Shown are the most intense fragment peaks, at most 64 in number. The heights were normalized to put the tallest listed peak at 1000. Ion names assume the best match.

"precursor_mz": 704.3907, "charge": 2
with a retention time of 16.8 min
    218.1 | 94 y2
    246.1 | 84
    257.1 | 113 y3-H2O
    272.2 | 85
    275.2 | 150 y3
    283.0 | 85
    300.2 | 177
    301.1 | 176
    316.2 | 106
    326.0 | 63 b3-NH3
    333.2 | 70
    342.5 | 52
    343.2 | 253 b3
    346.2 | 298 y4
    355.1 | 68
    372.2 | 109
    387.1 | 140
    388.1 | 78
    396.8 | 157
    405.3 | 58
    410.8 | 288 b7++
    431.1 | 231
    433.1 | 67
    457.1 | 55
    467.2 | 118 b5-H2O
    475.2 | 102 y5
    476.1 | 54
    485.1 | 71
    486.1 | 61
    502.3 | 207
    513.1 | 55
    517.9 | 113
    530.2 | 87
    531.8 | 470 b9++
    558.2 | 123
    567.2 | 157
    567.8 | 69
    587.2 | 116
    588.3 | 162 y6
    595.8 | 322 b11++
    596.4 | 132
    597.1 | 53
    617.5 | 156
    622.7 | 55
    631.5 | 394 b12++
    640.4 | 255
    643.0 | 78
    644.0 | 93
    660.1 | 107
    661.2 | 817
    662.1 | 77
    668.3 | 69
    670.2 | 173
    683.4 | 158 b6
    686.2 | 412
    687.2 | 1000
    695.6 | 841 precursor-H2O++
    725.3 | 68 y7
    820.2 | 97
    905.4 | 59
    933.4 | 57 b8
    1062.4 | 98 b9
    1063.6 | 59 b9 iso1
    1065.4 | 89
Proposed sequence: RADAAK[+70.0419]HLEAGAK
Assignment confidence: 0.90
Elemental formula: C60H102N20O19 | Error: +2.7 ppm | Explained intensity: 38% | Precursor neutral mass: 1406.767 Da | Residues whose order the peaks leave open: R1-D3, A4-K6

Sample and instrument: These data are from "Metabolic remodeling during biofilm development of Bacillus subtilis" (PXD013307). The analysed material came from Bacillus subtilis subsp. subtilis NCIB 3610 = ATCC 6051 = DSM 10. Sample conditions: strain: NCIB 3610; material: pellicle biofilm cells; time: 28 h. The proteins had been digested by trypsin. Frag. method: HCD. The fragment scans are low resolution (about ±0.5 m/z).